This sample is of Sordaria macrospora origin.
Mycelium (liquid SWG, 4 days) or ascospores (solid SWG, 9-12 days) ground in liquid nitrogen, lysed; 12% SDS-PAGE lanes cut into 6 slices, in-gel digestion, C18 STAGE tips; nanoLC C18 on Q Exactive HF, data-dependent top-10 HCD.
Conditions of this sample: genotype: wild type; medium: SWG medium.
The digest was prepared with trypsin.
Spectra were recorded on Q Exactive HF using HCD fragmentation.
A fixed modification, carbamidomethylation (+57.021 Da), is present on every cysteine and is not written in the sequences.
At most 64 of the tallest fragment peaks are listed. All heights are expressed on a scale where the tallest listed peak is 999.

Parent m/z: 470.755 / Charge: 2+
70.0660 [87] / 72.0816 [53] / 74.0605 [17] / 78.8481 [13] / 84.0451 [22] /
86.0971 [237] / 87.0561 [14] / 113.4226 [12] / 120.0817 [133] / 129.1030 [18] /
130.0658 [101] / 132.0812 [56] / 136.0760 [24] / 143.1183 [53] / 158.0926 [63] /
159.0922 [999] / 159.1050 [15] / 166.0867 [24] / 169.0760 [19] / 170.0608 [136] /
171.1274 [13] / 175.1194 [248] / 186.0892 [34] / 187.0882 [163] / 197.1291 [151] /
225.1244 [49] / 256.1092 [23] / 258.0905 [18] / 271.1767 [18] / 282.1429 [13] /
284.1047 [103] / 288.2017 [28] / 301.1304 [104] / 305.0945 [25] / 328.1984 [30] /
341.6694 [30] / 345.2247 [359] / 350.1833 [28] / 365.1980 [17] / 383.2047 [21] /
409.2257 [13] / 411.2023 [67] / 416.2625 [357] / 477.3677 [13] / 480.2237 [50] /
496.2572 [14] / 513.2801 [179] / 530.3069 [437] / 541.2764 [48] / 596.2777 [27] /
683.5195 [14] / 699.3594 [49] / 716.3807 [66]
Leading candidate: [Gln->pyro-Glu]-QLWNAGIR 99%
Elemental formula: C43H65N13O11
Theoretical neutral mass: 939.4927 Da
Explained intensity: 73%
Protein match: Histidine--tRNA ligase, mitochondrial (SMACR_05873, A0A8S8ZJA7)
Location: 462-469
Protein's organism: Sordaria macrospora
Neutral mass: 939.495 Da
Residues the ladder does not order: Q1-L2
Interpreted peaks: 84.0451 is a1 | 86.0971 is immonium L/I | 87.0561 is immonium N | 158.0926 is y1-17 | 159.0922 is immonium W | 175.1194 is y1 | 186.0892 is int. NA | 197.1291 is a2 | 225.1244 is b2 | 271.1767 is y2-17 | 288.2017 is y2 | 301.1304 is int. WN | 328.1984 is y3-17 | 345.2247 is y3 | 350.1833 is y6-17^2+ | 383.2047 is a3 | 411.2023 is b3 | 416.2625 is y4 | 513.2801 is y5-17 | 530.3069 is y5 | 596.2777 is b5 | 699.3594 is y6-17 | 716.3807 is y6